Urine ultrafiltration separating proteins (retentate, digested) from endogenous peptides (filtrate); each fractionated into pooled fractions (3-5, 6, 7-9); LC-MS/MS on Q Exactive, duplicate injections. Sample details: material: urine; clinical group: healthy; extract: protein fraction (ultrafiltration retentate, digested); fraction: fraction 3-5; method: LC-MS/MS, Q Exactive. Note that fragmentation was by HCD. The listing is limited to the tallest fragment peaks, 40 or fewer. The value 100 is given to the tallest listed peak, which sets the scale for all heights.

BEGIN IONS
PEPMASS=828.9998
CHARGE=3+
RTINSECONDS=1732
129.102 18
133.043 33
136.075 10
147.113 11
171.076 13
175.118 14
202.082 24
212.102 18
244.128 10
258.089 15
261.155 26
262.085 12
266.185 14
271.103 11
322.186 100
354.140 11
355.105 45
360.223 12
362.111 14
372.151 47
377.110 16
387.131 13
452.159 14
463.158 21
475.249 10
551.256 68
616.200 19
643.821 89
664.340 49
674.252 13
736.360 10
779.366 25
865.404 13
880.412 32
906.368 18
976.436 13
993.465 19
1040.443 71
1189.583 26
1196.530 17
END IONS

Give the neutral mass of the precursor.
That works out to 2483.978 Da: (m/z − 1.00728) × 3.

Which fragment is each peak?
175.118 y1 +R
322.186 y2 +F
551.256 y5 +GGD
664.340 y6 +I
779.366 y7 +D
880.412 y8 +T
1040.443 y9 +C(+57.02)
1196.530 y11 +GV
906.368 y16++
202.082 b2 +NS
362.111 b3 +C(+57.02)
463.158 b4 +T
674.252 b6 +PN
212.102 int(PN)
258.089 int(PC(+57.02))
262.085 int(C(+57.02)T)
377.110 int(C(+57.02)TD)
387.131 int(PC(+57.02)E)
616.200 int(PC(+57.02)END)
133.043 C(cam) immonium

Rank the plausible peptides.
#1 NSC(+57.02)TPNPC(+57.02)ENDGVC(+57.02)TDIGGDFR - 0.99

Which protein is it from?
Protein delta homolog 1 (DLK1, P80370), residues 172 to 193.